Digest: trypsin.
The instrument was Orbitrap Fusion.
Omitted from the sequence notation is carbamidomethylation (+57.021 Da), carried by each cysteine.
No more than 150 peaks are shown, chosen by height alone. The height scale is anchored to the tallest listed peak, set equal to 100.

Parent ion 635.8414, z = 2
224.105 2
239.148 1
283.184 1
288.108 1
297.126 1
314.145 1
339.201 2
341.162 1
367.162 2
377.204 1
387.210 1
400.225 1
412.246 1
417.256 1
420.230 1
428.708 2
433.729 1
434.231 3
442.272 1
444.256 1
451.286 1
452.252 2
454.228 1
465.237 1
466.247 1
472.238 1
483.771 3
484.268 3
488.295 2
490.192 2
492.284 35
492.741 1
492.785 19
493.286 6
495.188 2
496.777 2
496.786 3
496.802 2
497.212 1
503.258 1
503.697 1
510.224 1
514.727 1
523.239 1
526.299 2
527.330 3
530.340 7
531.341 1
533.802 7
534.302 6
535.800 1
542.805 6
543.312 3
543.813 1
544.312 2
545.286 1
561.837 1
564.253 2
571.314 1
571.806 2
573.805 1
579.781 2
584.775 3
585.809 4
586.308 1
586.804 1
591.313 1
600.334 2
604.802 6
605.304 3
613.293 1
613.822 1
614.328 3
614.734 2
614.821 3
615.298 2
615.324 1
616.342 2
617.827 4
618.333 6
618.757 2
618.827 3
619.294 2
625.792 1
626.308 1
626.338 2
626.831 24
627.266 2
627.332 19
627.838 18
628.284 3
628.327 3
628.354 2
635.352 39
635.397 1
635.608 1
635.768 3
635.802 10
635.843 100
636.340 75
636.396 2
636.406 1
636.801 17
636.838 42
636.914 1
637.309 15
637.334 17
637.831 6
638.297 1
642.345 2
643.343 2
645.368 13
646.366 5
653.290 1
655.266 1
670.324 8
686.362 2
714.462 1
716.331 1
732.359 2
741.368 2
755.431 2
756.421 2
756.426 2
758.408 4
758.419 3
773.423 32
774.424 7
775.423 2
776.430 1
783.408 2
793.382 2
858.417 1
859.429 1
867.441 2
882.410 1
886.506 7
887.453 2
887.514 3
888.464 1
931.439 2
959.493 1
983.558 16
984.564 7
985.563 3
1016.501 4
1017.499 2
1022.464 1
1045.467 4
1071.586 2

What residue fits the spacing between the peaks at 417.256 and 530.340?
It works out to 113.084, which fits leucine or isoleucine (L/I) (residue mass 113.084).

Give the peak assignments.
int(PIQ) = 339.201; b4-H2O+ = 367.162; y6++ = 387.210; y3-NH3+ = 400.225; y3+ = 417.256; int(PIQD) = 454.228; y8-NH3++ = 483.771; y8-NH3++ isotope = 484.268; y8++ = 492.284; y8++ isotope = 492.785; y8++ 2nd isotope = 493.286; y4+ = 530.340; y4+ isotope = 531.341; y9-H2O++ = 533.802; y9-H2O++ isotope = 534.302; y9++ = 542.805; y10++ = 571.314; b6+ = 626.308; precursor-H2O++ = 626.831; precursor-H2O++ isotope = 627.332; precursor-H2O++ 2nd isotope = 627.838; y5+ = 645.368; y5+ isotope = 646.366; y6+ = 773.423; y6+ isotope = 774.424; y6+ 2nd isotope = 775.423; y6+ 3rd isotope = 776.430; y7+ = 886.506; y7+ isotope = 887.514; y8+ = 983.558; y8+ isotope = 984.564; y8+ 2nd isotope = 985.563

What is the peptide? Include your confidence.
EGTPIQDLNKR (secure, 99%)